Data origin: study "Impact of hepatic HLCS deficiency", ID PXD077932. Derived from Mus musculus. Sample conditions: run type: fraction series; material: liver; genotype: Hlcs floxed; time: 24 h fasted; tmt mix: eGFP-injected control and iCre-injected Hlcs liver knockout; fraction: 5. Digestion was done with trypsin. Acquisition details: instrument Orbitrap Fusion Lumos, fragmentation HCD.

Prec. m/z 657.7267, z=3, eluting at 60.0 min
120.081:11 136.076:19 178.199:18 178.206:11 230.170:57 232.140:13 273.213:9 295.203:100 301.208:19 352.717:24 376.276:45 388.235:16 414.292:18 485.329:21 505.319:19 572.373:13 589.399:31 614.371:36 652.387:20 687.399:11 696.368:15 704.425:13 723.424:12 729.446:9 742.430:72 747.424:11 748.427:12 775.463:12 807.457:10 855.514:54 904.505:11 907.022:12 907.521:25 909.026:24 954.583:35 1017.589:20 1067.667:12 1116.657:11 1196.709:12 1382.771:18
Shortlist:
* (+229.16)-ALAEQLVLEAN(+0.98)GRK(+229.16), 0.99
Modifications: a TMT 6/10/11-plex tag on the N-terminus, deamidation on N11 and a TMT 6/10/11-plex tag on K14
Formula: C81[13C]8H153N21[15N]2O26
Calculated mass: 1970.1566 Da
Precursor mass error: +0.8 ppm
Cleavages seen: 12 of 13
Protein: 3 beta-hydroxysteroid dehydrogenase type 7 (Hsd3b7, Q9EQC1)
Protein positions: 164-177
Protein's organism: Mus musculus
Measured neutral mass: 1970.158 Da
Residues the ladder does not order: G12-R13
Identified fragments: 376.276 [y1]; 589.399 [y3]; 295.203 [y3++]; 704.425 [y4]; 352.717 [y4++]; 775.463 [y5]; 388.235 [y5++]; 904.505 [y6]; 1017.589 [y7]; 1116.657 [y8]; 301.208 [b1]; 414.292 [b2]; 485.329 [b3]; 614.371 [b4]; 742.430 [b5]; 855.514 [b6]; 954.583 [b7]; 1067.667 [b8]; 1196.709 [b9]; 1382.771 [b11]; 572.373 [y3-NH3]; 687.399 [y4-NH3]; 273.213 [a1]; 230.170 [cleaved tag]